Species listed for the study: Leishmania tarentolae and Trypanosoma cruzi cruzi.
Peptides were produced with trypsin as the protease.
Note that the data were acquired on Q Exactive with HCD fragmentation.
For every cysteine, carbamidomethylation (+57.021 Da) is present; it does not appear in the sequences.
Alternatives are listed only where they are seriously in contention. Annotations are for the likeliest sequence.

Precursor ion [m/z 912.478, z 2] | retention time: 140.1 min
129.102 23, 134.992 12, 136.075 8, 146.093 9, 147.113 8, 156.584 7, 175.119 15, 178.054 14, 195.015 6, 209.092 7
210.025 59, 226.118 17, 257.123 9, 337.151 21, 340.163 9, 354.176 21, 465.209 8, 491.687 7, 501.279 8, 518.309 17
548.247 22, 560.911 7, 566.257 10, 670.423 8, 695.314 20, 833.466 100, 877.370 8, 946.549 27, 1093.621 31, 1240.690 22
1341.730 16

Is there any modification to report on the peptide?
No, none.

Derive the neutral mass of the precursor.
Taking the proton mass 1.00728 off the m/z and then multiplying by 2 gives 1822.941 Da.

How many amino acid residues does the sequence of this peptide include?
Length: 15 residues.

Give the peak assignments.
y1 (175.119), y4 (518.309), y7 (833.466), y8 (946.549), y9 (1093.621), y10 (1240.690), y11 (1341.730), y4-NH3 (501.279), b2-H2O (209.092), b3-H2O (337.151), b4-H2O (465.209), b5-H2O (566.257), internal PQ (226.118), internal QQ (257.123), internal PQQ (354.176)

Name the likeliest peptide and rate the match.
EPQQTFFLPFAPFVR (secure, 99%)